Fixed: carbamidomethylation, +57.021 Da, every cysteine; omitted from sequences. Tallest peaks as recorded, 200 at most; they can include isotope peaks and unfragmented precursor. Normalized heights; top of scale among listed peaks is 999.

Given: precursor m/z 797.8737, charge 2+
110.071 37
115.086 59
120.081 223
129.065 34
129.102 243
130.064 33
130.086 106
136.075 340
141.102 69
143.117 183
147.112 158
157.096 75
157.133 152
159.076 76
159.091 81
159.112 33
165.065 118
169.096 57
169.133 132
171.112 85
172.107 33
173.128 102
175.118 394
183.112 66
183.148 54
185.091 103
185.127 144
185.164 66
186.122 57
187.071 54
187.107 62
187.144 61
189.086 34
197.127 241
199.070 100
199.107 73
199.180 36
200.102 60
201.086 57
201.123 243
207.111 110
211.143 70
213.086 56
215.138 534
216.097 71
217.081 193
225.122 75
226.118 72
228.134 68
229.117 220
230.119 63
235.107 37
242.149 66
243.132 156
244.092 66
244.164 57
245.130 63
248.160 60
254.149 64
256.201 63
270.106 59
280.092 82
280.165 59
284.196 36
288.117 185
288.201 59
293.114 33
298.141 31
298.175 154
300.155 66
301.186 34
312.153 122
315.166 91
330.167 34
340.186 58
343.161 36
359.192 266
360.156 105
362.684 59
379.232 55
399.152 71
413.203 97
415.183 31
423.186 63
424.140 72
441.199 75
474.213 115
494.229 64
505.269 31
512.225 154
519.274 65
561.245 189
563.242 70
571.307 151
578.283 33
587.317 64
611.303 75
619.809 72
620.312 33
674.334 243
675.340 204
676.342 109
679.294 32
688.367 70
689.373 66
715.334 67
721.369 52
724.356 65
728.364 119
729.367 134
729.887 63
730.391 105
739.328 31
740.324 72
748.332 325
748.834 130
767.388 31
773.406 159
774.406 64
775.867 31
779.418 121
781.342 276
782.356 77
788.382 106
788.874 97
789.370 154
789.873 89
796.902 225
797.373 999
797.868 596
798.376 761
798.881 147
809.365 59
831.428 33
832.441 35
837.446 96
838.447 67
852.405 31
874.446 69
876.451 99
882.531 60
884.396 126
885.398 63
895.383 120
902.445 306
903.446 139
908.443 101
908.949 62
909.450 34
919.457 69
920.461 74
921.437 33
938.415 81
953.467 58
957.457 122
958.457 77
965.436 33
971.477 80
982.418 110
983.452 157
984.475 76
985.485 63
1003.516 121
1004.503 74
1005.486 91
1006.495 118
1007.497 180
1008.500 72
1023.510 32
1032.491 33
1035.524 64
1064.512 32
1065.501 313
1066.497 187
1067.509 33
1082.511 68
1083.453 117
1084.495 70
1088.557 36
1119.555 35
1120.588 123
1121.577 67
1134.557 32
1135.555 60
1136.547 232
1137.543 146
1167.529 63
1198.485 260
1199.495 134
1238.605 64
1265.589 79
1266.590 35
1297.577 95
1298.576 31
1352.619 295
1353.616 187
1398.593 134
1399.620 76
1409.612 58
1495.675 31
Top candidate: EISEAYEVLSDPDK
Posterior probability: 0.99
Elemental formula: C69H107N15O28; Backbone bonds with an ion: 11 of 13; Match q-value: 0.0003; Order taken from the database: E1-I2, P12-D13
Peak annotations:
y1-H2O: 129.102
y1-NH3: 130.086
imm. Y: 136.075
y1: 147.112
a2: 215.138
b2-H2O: 225.122
b2: 243.132
int(SEA-H2O): 270.106
int(SEA): 288.117
b3-H2O: 312.153
b3: 330.167
y3: 359.192
int(LSDP): 413.203
b4-H2O: 441.199
y4: 474.213
b5-H2O: 512.225
y5: 561.245
y6: 674.334
y6 M+1: 675.340
y6 M+2: 676.342
y13-H2O++: 724.356
y7: 773.406
y7 M+1: 774.406
precursor-H2O++: 788.874
precursor-NH3++: 789.370
precursor-NH3++ M+1: 789.873
y8: 902.445
y8 M+1: 903.446
y9: 1065.501
y9 M+1: 1066.497
y9 M+2: 1067.509
y10: 1136.547
y10 M+1: 1137.543
y11: 1265.589
y11 M+1: 1266.590
y12: 1352.619
y12 M+1: 1353.616

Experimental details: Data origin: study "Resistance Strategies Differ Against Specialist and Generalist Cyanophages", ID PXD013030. The sample: organism: Synechococcus; treatment: cyanophage infection. Proteins were subjected to digestion with trypsin. The fragmentation method was HCD, and the measurements were made on Q Exactive.